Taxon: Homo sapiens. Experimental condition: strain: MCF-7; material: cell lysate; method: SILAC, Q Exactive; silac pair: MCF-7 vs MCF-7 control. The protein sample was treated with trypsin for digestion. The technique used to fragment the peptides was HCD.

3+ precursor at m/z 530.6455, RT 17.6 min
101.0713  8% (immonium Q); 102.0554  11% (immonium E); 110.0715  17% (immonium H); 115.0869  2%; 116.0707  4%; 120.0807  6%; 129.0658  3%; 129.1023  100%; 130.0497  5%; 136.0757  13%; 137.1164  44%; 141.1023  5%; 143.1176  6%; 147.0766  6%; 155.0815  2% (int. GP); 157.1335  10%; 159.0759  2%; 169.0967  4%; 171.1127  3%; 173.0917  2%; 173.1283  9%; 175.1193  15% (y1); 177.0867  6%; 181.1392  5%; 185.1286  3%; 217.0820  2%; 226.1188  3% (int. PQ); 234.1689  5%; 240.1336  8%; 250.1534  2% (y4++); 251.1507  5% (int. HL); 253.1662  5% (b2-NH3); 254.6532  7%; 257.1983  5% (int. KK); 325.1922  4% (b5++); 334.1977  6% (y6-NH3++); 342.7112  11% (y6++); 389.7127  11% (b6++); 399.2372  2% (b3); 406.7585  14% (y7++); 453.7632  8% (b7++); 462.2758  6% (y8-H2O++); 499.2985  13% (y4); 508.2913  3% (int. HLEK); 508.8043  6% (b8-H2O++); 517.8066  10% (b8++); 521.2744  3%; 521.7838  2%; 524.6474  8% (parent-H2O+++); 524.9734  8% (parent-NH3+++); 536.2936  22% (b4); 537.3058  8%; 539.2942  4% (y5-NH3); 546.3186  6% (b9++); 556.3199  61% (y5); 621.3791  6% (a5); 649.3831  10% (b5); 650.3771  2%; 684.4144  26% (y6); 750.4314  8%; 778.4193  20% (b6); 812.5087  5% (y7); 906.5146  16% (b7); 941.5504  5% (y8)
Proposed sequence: IREHLEKKGPQVR (confidence 0.99)
Mods: none
Elemental formula: C69H120N24O19
Mass error: -0.9 ppm
Matched intensity: 56%
Protein match: Keratin, type I cytoskeletal 18 (KRT18, P05783)
Organism: Homo sapiens
Observed mass: 1588.915 Da
Residues whose order the peaks leave open: I1-E3, P10-V12